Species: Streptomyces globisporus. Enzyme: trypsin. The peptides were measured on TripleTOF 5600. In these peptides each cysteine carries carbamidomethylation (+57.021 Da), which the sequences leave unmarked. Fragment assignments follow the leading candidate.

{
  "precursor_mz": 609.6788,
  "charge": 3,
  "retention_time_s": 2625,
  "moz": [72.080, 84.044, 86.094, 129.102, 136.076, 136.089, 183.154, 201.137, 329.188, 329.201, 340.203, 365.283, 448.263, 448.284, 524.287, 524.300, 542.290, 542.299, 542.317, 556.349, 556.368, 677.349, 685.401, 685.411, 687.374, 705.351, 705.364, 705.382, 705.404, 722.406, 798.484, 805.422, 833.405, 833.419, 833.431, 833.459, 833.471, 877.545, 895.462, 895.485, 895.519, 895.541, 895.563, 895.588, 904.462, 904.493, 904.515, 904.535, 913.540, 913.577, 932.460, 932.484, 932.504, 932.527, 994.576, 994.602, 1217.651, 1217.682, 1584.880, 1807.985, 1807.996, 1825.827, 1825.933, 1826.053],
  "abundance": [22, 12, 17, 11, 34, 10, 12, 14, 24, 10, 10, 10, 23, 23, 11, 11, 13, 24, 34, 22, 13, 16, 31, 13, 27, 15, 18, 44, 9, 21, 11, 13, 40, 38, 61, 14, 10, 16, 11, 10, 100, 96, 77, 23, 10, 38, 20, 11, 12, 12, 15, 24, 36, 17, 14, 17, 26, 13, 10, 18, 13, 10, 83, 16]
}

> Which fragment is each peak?
y3 +PGR 329.188 | y5 +VK 556.349 | y6 +E 685.401 | y7 +I 798.484 | y8 +P 895.541 | y8^2+ 448.263 | y9 +V 994.602 | b6 542.299 | b7 +Y 705.364 | b8 +Q 833.431 | b9 +V 932.504 | b6-18 524.300 | b13-17^2+ 677.349 | a9 904.493 | V immonium 72.080 | E-18 immonium 84.044 | L/I immonium 86.094 | Y immonium 136.076

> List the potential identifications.
RVGGATYQVPIEVKPGR
Certainty: 0.99
Runners-up: none